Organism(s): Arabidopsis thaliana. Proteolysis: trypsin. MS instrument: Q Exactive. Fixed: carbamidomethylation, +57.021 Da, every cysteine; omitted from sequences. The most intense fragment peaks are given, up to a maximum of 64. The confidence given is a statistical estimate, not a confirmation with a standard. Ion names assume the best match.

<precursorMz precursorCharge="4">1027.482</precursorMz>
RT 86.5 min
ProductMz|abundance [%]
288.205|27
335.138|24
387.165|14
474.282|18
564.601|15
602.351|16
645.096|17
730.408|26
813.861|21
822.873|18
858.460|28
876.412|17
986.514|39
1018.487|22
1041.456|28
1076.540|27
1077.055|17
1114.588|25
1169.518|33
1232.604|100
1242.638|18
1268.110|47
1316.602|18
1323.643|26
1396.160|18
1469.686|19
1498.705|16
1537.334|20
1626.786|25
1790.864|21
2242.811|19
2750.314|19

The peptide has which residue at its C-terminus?
Arginine, i.e. R.

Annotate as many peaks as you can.
288.205: y2 +LR; 474.282: y3 +W; 602.351: y4 +Q; 730.408: y5 +Q; 858.460: y6 +Q; 986.514: y7 +Q; 1114.588: y8 +Q; 1242.638: y9 +Q; 1626.786: y12 +QQQ; 1076.540: y16(2+); 1232.604: y19(2+) +PSQ; 1268.110: y20(2+) +A; 1396.160: y22(2+) +QQ; 1469.686: y23(2+) +F; 335.138: b3 +GNY; 1041.456: b9; 1169.518: b10 +Q; 1316.602: b11 +F; 1323.643: y21-NH3(2+); 813.861: b14-NH3(2+)

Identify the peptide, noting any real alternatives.
1. GNYAQNHQQQFQQAPSQPHQYQQQQQQQQQWLR (99%)

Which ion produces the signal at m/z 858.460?
The ion y6 accounts for m/z 858.460: the last 6 residues (QQQWLR), charge 1+.